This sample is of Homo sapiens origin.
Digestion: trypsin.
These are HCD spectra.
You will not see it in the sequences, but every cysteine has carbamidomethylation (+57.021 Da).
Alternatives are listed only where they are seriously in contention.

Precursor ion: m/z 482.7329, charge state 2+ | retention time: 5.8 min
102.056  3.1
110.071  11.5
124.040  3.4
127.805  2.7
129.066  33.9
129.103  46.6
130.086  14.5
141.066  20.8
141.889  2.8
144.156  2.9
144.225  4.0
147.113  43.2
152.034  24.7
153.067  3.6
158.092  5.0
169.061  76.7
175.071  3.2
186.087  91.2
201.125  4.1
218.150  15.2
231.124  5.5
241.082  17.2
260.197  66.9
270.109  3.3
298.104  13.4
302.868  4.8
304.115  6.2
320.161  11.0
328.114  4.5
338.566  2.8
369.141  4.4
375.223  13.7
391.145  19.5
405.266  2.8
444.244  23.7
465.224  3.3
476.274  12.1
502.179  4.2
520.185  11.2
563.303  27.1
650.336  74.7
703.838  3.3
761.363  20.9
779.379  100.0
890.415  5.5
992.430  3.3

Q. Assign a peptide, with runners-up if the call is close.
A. GQESSTDIK
Conf.: confident

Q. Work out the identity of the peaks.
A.
| m/z | ion |
|---|---|
| 102.056 | Imm-E |
| 129.103 | y1-H2O |
| 130.086 | y1-NH3 |
| 147.113 | y1 |
| 158.092 | a2 |
| 169.061 | b2-NH3 |
| 175.071 | int. SS |
| 186.087 | b2 |
| 260.197 | y2 |
| 298.104 | b3-NH3 |
| 304.115 | int. ESS |
| 375.223 | y3 |
| 391.145 | int. SSTD |
| 476.274 | y4 |
| 563.303 | y5 |
| 650.336 | y6 |
| 761.363 | y7-H2O |
| 779.379 | y7 |
| 890.415 | y8-NH3 |